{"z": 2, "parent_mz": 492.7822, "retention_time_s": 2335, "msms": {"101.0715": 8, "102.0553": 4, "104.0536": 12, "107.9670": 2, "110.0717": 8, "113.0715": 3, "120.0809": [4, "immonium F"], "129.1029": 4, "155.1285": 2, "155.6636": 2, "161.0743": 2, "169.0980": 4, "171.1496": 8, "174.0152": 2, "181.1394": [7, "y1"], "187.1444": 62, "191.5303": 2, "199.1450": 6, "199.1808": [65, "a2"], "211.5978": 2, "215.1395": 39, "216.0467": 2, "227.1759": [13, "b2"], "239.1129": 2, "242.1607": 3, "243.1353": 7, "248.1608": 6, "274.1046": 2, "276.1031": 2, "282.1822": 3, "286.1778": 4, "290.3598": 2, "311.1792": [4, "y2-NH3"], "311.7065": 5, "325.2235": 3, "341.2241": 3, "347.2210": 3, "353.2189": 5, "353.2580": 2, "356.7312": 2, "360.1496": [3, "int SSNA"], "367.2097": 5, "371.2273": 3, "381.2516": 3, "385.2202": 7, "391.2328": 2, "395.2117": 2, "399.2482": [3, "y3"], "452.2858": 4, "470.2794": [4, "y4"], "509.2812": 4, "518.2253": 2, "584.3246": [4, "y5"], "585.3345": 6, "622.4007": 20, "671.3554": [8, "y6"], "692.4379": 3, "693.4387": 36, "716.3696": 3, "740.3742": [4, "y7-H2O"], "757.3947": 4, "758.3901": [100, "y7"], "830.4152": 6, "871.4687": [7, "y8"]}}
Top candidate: LISSNAAFR[+6.0201] - 0.99
Error: +0.3 ppm; Share of listed intensity explained: 40%; Backbone bonds with an ion: 7 of 8; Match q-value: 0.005; Observed mass: 983.550 Da; Order taken from the database: A7-F8

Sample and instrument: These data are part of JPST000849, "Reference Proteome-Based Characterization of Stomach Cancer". Origin (species): Homo sapiens. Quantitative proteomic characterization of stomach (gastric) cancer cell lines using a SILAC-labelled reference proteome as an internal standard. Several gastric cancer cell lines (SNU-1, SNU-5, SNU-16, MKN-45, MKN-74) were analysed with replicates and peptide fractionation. Digest: trypsin. Instrument: Q Exactive, HCD.